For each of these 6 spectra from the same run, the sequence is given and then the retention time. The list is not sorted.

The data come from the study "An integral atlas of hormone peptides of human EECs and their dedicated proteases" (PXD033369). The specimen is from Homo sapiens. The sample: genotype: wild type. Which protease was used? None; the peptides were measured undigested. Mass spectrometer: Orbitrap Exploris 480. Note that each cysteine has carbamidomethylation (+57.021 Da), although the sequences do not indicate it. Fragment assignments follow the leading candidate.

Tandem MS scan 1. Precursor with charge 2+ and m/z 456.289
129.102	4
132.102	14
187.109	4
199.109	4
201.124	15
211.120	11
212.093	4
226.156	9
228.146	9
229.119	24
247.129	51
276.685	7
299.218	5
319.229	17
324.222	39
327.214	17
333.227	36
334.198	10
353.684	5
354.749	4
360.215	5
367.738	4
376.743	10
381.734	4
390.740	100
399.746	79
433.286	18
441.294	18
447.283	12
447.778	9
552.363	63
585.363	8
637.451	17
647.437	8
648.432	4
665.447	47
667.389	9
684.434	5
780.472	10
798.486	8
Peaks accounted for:
  132.102 y1 +L
  247.129 y2 +D
  360.215 y3 +L
  585.363 y5 +PK
  684.434 y6 +V
  228.146 b2 +AR
  327.214 b3 +V
  552.363 b5 +PK
  276.685 b5++
  665.447 b6 +L
  333.227 b6++
  780.472 b7 +D
  390.740 b7++
  229.119 y2-H2O
  211.120 b2-NH3
  647.437 b6-H2O
  324.222 b6-H2O++
  381.734 b7-H2O++
  299.218 a3
  637.451 a6
  447.283 prec-H2O++
  447.778 prec-NH3++
  226.156 internal PK
Peptide call: ARVPKLDL
Reliability: 0.95
Eluted at 59.7 min

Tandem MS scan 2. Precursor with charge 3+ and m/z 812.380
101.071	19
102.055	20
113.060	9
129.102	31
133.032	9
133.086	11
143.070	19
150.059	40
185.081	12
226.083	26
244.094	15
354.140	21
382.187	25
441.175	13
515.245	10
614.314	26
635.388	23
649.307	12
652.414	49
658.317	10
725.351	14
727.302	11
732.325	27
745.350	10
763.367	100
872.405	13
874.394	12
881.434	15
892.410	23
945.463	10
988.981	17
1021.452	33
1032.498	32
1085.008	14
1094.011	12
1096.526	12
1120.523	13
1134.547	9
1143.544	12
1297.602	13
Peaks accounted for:
  150.059 y1 +M
  763.367 y7
  382.187 y7++
  892.410 y8 +E
  1021.452 y9 +E
  1120.523 y10 +V
  881.434 y16++
  945.463 y17++ +Q
  988.981 y18++ +S
  1032.498 y19++ +S
  1096.526 y20++ +Q
  244.094 b2 +EN
  658.317 b12++
  1094.011 b20++
  1143.544 b21++ +V
  745.350 y7-H2O
  874.394 y8-H2O
  226.083 b2-H2O
  354.140 b3-H2O
  441.175 b4-H2O
  727.302 b7-H2O
  1297.602 b12-H2O
  649.307 b12-H2O++
  1085.008 b20-H2O++
  1134.547 b21-H2O++
  102.055 a1
  515.245 internal PSSKD
  614.314 internal PSSKDV
  101.071 immonium Q
Peptide call: ENQSSQAELKEAVEEPSSKDVM
Reliability: 0.99
Eluted at 44.6 min

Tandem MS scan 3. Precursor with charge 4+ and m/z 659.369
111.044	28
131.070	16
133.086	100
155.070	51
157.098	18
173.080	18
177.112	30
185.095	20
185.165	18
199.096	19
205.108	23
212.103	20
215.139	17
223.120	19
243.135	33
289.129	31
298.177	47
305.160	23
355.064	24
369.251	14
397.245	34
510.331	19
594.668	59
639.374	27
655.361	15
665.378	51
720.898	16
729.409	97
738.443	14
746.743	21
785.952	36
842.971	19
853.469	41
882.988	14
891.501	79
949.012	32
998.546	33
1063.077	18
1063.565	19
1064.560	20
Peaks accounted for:
  665.378 y11++
  729.409 y12++ +Q
  785.952 y13++ +I
  842.971 y14++ +N
  891.501 y15++ +P
  594.668 y15+++
  949.012 y16++ +D
  998.546 y17++ +V
  1063.077 y18++ +E
  746.743 y19+++ +L
  185.095 b2 +SP
  298.177 b3 +L
  397.245 b4 +V
  510.331 b5 +L
  639.374 b6 +E
  738.443 b7 +V
  853.469 b8 +D
  1064.560 b10 +PN
  720.898 y12-NH3++
  882.988 y15-NH3++
  157.098 a2
  369.251 a4
  212.103 internal PN
  215.139 internal LE-CO
  243.135 internal LE
Peptide call: SPLVLEVDPNIQAVRTQEKEQIK
Reliability: 0.98
Eluted at 62.4 min

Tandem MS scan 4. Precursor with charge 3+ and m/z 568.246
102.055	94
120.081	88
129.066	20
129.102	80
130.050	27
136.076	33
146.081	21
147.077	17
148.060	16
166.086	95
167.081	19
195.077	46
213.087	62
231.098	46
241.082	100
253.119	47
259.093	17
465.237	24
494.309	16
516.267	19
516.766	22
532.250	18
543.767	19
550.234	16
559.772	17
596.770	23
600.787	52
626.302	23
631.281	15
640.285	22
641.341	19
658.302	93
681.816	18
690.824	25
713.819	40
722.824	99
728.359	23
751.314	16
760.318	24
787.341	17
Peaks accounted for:
  166.086 y1 +F
  253.119 y2 +S
  728.359 y6
  543.767 y9++ +RDS
  600.787 y10++ +N
  658.302 y11++ +D
  722.824 y12++ +E
  787.341 y13++ +E
  259.093 b2 +EE
  626.302 y11-CH4SO++
  690.824 y12-CH4SO++
  713.819 y12-H2O++
  241.082 b2-H2O
  760.318 b13-H2O++
  102.055 a1
  231.098 a2
  120.081 immonium F
Peptide call: EEEDNRDSSM[Oxidation]KLSF
Reliability: 0.99
Eluted at 34.0 min

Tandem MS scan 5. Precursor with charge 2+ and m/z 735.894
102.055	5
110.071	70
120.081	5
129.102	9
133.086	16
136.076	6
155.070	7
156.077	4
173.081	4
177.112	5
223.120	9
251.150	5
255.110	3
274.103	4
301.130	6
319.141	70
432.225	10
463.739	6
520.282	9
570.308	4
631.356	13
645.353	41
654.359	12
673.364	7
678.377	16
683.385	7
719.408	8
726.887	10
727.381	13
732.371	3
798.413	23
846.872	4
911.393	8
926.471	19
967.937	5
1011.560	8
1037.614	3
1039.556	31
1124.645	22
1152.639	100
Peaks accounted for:
  319.141 y2 +HY
  432.225 y3 +L
  673.364 y5 +QL
  678.377 y11++
  683.385 b6
  798.413 b7 +D
  926.471 b8 +Q
  463.739 b8++
  1039.556 b9 +L
  520.282 b9++
  1152.639 b10 +L
  645.353 b11++ +H
  301.130 y2-H2O
  255.110 b2-NH3
  1011.560 a9
  1124.645 a10
  726.887 prec-H2O++
  727.381 prec-NH3++
  251.150 internal LH
  110.071 immonium H
  136.076 immonium Y
Peptide call: DRVAQLDQLLHY
Reliability: 0.99
Eluted at 73.1 min

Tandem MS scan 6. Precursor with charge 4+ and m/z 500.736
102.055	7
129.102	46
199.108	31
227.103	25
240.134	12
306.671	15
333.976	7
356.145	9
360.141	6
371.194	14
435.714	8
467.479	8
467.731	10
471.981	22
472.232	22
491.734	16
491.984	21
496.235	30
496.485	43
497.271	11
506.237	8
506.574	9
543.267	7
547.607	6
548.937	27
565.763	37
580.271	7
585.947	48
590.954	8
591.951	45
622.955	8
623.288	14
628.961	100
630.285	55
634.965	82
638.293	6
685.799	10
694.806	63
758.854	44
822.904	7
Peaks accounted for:
  360.141 y3 +PED
  565.763 y10++
  630.285 y11++ +E
  694.806 y12++ +E
  758.854 y13++ +K
  506.237 y13+++
  822.904 y14++ +K
  548.937 y14+++
  591.951 y15+++ +E
  634.965 y16+++ +E
  227.103 b2 +PE
  356.145 b3 +E
  306.671 b5++ +KK
  371.194 b6++ +E
  435.714 b7++ +E
  547.607 b14+++
  685.799 y12-H2O++
  199.108 a2
  496.235 prec-H2O++++
  496.485 prec-NH3++++
  102.055 immonium E
  506.574 y13+++ M+1
Peptide call: PEEKKEEEGSANRRPED
Reliability: 0.90
Eluted at 12.5 min